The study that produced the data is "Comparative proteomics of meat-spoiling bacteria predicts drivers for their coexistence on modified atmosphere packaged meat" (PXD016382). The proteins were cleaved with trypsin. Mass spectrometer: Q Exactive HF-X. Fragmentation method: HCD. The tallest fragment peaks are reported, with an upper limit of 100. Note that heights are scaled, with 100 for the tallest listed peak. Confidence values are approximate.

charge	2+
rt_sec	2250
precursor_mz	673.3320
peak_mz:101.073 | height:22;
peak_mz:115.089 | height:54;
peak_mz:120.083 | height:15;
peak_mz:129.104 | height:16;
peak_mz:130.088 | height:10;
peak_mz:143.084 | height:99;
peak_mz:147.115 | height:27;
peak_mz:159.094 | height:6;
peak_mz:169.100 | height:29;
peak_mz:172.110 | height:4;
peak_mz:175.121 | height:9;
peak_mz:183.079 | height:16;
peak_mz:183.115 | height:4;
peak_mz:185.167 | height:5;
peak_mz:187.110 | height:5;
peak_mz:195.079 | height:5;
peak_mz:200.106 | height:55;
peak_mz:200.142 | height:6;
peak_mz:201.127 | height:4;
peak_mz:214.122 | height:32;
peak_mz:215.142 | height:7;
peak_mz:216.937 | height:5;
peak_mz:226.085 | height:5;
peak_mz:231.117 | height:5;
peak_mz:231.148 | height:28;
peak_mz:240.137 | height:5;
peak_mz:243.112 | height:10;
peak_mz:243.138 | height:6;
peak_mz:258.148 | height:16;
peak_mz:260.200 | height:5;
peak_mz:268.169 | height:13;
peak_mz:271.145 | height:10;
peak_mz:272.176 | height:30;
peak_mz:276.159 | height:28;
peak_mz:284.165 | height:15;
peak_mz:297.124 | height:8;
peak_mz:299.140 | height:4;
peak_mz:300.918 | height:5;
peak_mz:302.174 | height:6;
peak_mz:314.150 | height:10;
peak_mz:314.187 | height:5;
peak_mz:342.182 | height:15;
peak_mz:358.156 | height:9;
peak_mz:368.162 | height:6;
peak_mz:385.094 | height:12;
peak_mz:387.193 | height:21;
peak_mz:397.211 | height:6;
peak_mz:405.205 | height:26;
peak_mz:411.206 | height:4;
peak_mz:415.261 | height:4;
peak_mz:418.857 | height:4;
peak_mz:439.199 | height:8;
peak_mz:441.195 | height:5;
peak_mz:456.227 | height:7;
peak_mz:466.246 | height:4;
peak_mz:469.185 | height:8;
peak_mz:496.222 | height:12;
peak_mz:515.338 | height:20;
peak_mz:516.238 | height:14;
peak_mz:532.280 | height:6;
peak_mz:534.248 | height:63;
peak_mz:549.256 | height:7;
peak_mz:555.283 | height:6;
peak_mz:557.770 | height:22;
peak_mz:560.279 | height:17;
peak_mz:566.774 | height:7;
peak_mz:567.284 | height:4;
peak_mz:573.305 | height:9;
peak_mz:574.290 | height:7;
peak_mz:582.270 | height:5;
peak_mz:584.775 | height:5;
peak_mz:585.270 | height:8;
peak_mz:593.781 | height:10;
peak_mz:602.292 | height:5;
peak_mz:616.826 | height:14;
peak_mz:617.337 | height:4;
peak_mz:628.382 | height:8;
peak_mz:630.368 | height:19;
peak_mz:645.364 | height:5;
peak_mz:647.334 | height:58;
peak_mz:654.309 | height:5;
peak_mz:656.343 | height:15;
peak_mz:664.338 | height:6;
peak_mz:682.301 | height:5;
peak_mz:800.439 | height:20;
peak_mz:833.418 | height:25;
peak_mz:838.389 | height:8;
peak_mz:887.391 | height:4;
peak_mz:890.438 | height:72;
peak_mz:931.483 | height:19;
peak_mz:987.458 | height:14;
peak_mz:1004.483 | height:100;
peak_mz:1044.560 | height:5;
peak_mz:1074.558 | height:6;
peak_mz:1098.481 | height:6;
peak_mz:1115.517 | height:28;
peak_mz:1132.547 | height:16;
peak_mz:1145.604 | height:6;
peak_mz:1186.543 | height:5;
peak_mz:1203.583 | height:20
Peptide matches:
  AAAQNGWIEEEK | 99%
Modifications: none; Formula: C58H88N16O21; Monoisotopic mass: 1344.6310 Da; Matched intensity: 65%; Bond coverage: 10 of 11; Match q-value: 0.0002; Source protein: Delta-aminolevulinic acid dehydratase (hemB, A0A291KIZ4); Position in protein: 287-298; Species: Brochothrix thermosphacta; Measured neutral mass: 1344.649 Da; Residues the ladder does not order: none
Annotation:
101.073	imm. Q
115.089	a2
129.104	y1-18
130.088	y1-17
143.084	b2
147.115	y1
159.094	imm. W
172.110	int. AQ-28
200.106	int. AQ
214.122	b3
215.142	int. IE-28
243.112	int. QN
243.138	int. IE
258.148	y2-18
271.145	int. AAQ
276.159	y2
314.150	int. AQN
314.187	a4
342.182	b4
358.156	int. NGW
387.193	y3-18
405.205	y3
439.199	b5-17
456.227	b5
496.222	b6-17
516.238	y4-18
534.248	y4
557.770	y9-18^2+
566.774	y9^2+
593.781	y10-17^2+
602.292	y10^2+
647.334	y5
682.301	b7-17
833.418	y6
890.438	y7
987.458	y8-17
1004.483	y8
1115.517	y9-17
1132.547	y9
1203.583	y10